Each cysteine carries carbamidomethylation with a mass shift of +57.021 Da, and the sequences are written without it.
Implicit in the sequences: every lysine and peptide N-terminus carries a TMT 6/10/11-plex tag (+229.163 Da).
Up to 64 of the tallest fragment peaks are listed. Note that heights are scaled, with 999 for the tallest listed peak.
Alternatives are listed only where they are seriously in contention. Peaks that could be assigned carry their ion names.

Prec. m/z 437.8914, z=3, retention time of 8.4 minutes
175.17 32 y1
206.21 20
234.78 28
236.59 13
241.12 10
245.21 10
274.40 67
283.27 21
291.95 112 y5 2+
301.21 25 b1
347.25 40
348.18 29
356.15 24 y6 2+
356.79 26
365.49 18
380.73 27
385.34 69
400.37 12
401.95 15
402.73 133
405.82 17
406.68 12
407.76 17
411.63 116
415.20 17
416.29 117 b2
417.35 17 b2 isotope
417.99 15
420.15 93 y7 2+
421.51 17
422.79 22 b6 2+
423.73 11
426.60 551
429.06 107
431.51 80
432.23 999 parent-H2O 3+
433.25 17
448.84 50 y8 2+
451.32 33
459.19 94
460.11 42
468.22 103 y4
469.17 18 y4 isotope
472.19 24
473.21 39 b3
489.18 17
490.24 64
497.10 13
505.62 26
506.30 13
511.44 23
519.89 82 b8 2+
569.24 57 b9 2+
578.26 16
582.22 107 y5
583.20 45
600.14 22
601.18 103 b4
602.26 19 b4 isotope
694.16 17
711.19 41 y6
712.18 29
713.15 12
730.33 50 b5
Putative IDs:
1. AN[+0.9840]GQENGHVR - 95%
Mods: deamidation on N2 | Molecular formula: C50[13C]4H87N18[15N]O19 | Backbone bonds with an ion: 8 of 9 | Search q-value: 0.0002 | Protein match: MARCKS-related protein (Marcksl1, P28667)

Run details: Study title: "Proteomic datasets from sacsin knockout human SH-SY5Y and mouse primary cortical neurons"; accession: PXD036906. Origin (species): Mus musculus. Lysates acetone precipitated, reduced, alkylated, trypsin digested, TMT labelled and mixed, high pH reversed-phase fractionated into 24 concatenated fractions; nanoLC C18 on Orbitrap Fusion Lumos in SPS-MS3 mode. Protease used: trypsin. Dissociation method: CID. Fragment tolerance: 0.5 m/z.